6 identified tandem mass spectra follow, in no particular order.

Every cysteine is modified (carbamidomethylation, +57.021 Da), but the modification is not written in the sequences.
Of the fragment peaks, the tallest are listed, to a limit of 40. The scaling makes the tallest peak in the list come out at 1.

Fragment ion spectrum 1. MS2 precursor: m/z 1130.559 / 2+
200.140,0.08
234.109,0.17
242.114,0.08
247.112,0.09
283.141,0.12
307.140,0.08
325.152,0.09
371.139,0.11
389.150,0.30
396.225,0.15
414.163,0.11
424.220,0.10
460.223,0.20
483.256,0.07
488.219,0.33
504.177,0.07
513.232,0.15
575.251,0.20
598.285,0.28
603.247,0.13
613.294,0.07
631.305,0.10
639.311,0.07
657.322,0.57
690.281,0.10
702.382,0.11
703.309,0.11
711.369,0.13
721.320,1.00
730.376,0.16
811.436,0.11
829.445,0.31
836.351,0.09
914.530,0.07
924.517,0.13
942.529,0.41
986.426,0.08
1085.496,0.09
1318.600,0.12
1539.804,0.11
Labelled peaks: b_2 at 200.14, y_2 at 234.11, internal PGS at 242.11, internal M(ox)V at 247.11, internal PAN at 283.14, internal PGSM(ox) at 389.15, internal LPAN at 396.23, internal PANLS at 483.26, internal PGSM(ox)V at 488.22, b_5-NH3 at 513.23, internal PGSM(ox)VS at 575.25, internal PANLSD at 598.29, b_6-H2O at 613.29, b_6 at 631.31, y_7-CH4SO at 657.32, a_7 at 702.38, y_7-H2O at 703.31, y_7 at 721.32, b_7 at 730.38, b_8-H2O at 811.44, b_8 at 829.45, y_8 at 836.35, a_9 at 914.53, b_9-H2O at 924.52, b_9 at 942.53, y_13 at 1318.60, b_15 at 1539.80
Best hit: AKESNTVVLPANLSDPGSM(ox)VSQ, probability 90%
Molecular formula: C94H158N26O36S | Intensity explained: 80% | Cleavage: one end was not made by the enzyme

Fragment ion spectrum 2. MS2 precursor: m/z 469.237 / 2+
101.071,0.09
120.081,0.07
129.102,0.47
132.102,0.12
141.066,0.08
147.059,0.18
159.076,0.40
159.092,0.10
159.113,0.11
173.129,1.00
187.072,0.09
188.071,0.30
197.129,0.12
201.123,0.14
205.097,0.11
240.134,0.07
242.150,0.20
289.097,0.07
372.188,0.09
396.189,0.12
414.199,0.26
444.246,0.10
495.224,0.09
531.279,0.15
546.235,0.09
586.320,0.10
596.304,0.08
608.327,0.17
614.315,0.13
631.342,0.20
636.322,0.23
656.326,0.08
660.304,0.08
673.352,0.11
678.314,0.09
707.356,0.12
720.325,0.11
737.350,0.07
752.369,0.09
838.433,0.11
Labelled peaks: imm(Q) at 101.07, y_1 at 132.10, a_2 at 173.13, b_2 at 201.12, y_2-H2O at 242.15, b_4 at 444.25, b_5 at 531.28, b_6-CH4SO at 614.32, b_6-H2O at 660.30, y_6-CH4SO at 673.35, b_6 at 678.31, y_6-NH3 at 720.33, y_6 at 737.35
Best hit: SLKDSM(ox)QL, probability 99%
Molecular formula: C38H68N10O15S | Intensity explained: 37% | Cleavage: one end was not made by the enzyme

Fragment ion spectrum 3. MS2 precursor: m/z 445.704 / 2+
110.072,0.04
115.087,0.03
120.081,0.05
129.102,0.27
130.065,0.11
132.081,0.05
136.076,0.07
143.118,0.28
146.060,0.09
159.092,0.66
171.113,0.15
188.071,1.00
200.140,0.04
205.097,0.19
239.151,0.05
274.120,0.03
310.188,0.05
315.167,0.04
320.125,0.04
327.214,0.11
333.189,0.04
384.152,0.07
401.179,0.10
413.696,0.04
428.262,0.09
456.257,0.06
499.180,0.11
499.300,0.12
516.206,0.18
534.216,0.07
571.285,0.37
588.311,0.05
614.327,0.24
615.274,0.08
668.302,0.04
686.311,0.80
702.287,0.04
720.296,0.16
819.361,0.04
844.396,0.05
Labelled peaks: a_2 at 143.12, imm(W) at 159.09, b_2 at 171.11, y_1 at 205.10, b_3-NH3 at 310.19, y_2 at 320.13, b_3 at 327.21, y_6-H2O^2+ at 401.18, a_4 at 428.26, b_4 at 456.26, internal REDD at 516.21, b_5 at 571.29, b_6-H2O at 668.30, b_6 at 686.31, y_5-H2O at 702.29, y_5 at 720.30, y_6 at 819.36
Best hit: AVREDDW, probability 99%
Molecular formula: C38H55N11O14 | Intensity explained: 55% | Cleavage: one end was not made by the enzyme

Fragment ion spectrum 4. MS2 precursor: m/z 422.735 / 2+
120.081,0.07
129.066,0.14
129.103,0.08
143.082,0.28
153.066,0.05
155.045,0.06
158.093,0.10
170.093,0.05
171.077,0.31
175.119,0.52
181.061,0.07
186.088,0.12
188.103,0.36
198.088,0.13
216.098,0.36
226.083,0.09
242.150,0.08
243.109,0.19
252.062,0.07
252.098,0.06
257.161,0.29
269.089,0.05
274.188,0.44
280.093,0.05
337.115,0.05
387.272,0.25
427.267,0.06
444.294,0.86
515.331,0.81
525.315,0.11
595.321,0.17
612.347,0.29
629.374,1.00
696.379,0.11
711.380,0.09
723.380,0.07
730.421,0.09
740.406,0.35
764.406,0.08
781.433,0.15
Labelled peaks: internal AG at 129.07, y_1-NH3 at 158.09, y_1 at 175.12, internal NA at 186.09, a_2 at 188.10, b_2-H2O at 198.09, b_2 at 216.10, internal AGI at 242.15, internal NAG at 243.11, y_2-NH3 at 257.16, y_2 at 274.19, y_3 at 387.27, y_4-NH3 at 427.27, y_4 at 444.29, y_5 at 515.33, y_6-NH3 at 612.35, y_6 at 629.37, y_7 at 730.42
Best hit: NTNAGIVR, probability 99%
Molecular formula: C34H61N13O12 | Intensity explained: 71% | Cleavage: one end was not made by the enzyme

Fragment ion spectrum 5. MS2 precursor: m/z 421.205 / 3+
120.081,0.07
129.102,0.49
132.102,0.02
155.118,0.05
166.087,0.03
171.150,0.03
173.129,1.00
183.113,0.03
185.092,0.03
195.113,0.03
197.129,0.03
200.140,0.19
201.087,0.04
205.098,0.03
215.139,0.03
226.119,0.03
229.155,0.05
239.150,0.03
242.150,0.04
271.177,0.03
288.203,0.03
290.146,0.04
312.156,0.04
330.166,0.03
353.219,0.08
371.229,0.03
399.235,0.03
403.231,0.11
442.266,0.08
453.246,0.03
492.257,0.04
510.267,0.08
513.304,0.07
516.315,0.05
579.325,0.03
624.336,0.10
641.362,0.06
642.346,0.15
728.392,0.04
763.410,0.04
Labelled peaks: b_2-H2O^2+ at 120.08, y_1 at 132.10, b_2-H2O at 239.15, y_2-NH3 at 271.18, y_2 at 288.20, y_3 at 403.23, y_4 at 516.32
Best hit: KQGDDDSIDRL, probability 90%
Molecular formula: C50H84N16O22 | Intensity explained: 10% | Cleavage: one end was not made by the enzyme

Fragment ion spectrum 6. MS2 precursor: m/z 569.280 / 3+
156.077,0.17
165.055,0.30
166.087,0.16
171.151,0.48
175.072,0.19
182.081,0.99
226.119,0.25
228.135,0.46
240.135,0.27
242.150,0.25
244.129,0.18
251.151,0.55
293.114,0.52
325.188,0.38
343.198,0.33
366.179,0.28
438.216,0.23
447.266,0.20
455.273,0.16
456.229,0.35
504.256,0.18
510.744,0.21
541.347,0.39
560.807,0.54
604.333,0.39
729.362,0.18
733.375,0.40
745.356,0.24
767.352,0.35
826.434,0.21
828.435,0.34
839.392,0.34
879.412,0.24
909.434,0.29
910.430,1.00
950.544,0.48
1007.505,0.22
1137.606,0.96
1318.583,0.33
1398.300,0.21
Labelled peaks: b_3^2+ at 166.09, a_2 at 175.07, y_5 at 604.33, y_6 at 733.38, b_7 at 745.36, b_12 at 1318.58
Best hit: SDKNKGDDLETDLQK, probability 90%
Molecular formula: C69H116N20O30 | Intensity explained: 12% | Cleavage: one end was not made by the enzyme

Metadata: Sample source (organism): Caenorhabditis elegans. Proteins were cut into peptides with chymotrypsin.